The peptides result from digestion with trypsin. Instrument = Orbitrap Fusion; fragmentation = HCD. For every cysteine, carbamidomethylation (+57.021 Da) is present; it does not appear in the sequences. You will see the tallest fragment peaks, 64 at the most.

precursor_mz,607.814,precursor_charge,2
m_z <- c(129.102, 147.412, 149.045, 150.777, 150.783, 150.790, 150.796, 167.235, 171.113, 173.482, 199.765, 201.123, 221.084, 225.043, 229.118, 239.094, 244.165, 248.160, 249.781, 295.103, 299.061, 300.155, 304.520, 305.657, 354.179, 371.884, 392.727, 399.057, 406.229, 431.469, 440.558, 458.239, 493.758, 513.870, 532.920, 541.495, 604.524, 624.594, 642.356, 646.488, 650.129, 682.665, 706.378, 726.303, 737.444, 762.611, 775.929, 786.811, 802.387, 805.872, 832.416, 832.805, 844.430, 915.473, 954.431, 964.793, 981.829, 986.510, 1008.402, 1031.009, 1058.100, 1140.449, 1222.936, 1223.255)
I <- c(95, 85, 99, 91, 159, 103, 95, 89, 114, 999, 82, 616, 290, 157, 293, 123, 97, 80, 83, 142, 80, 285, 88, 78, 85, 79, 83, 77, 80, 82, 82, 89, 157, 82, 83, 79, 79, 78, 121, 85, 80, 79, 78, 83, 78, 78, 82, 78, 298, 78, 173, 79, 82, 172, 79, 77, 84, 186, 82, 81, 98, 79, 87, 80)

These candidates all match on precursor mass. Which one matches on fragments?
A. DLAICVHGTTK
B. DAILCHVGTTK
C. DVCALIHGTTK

Final answer: A, DLAICVHGTTK. Matched b and y ions stand at 10 for A, 7 for B and 2 for C.

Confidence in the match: almost certain
Fragment matches:
248.16	y2 +TK
406.23	y4 +GT
642.36	y6 +VH
802.39	y7 +C
915.47	y8 +I
458.24	y8++
986.51	y9 +A
493.76	y9++
229.12	b2 +DL
300.16	b3 +A
129.10	y1-H2O
201.12	a2